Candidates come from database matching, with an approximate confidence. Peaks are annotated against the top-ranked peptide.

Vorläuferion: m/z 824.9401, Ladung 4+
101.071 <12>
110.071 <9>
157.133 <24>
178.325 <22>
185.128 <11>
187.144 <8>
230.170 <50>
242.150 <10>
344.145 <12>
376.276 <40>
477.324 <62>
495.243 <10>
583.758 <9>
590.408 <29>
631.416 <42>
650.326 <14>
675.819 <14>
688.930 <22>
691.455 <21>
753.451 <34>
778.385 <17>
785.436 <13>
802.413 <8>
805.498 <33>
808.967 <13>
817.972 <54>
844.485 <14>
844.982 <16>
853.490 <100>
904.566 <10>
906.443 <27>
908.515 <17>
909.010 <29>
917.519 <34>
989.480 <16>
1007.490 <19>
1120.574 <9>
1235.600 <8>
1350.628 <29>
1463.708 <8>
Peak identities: 376.276 = y1, 477.324 = y2, 590.408 = y3, 691.455 = y4, 805.498 = y5, 904.566 = y6, 631.416 = y7^2, 688.930 = y8^2, 753.451 = y9^2, 817.972 = y10^2, 853.490 = y11^2, 917.519 = y12^2, 185.128 = b2, 650.326 = b6, 778.385 = b7, 906.443 = b8, 1007.490 = b9, 1120.574 = b10, 1235.600 = b11, 1350.628 = b12, 675.819 = b12^2, 1463.708 = b13, 808.967 = y10-H2O^2, 844.485 = y11-H2O^2, 844.982 = y11-NH3^2, 908.515 = y12-H2O^2, 909.010 = y12-NH3^2, 989.480 = b9-H2O, 495.243 = b9-H2O^2, 157.133 = a2, 242.150 = int(LQ), 344.145 = int(LDD), 101.071 = imm. Q, 110.071 = imm. H, 230.170 = tag ion
Suggested sequence: ALQEAHQQTLDDLQAEEDK[TMT6plex]VNTLTK[TMT6plex]
Confidence: 99%
Close rivals: none
Mods: a TMT 6/10/11-plex tag on K19 and a TMT 6/10/11-plex tag on K25
Molecular formula: C135[13C]8H236N36[15N]2O50
Calculated monoisotopic mass: 3295.7302 Da
Intensity explained: 94%
Cleavages seen: 20 of 24
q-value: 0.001
Precursor neutral mass: 3295.731 Da
Order taken from the database: A1-L2, Q3-H6

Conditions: The specimen is from Mus musculus. Experimental condition: strain: C57BL/6J; material: quadriceps muscle; extract: TiO2 phosphopeptide enrichment (acetyl-lysine flow-through); sex: male; mixed groups: young, aged, aged + Corylin, pooled reference. Proteins were digested with trypsin. Data were collected on Orbitrap Fusion Lumos.